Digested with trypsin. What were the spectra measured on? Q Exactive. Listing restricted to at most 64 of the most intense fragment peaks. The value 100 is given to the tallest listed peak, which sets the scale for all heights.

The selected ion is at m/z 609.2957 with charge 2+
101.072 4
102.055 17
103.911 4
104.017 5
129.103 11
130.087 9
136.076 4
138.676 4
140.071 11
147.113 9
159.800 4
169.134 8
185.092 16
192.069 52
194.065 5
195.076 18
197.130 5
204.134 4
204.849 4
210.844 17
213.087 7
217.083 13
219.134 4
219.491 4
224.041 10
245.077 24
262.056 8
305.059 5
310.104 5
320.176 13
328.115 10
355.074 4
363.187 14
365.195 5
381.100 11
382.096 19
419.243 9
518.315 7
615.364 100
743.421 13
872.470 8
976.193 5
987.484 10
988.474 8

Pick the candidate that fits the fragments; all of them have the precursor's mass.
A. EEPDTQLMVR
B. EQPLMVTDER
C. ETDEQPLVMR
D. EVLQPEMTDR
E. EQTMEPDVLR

The answer is C, ETDEQPLVMR. The matched b and y ions number 1 for A, 0 for B, 5 for C, 0 for D and 0 for E.

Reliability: very strong, 98%
Fragment annotation:
- y4, 518.315
- y5 +P, 615.364
- y6 +Q, 743.421
- y7 +E, 872.470
- y8 +D, 987.484
- b2-H2O, 213.087
- b3-H2O, 328.115
- a1, 102.055
- immonium Q, 101.072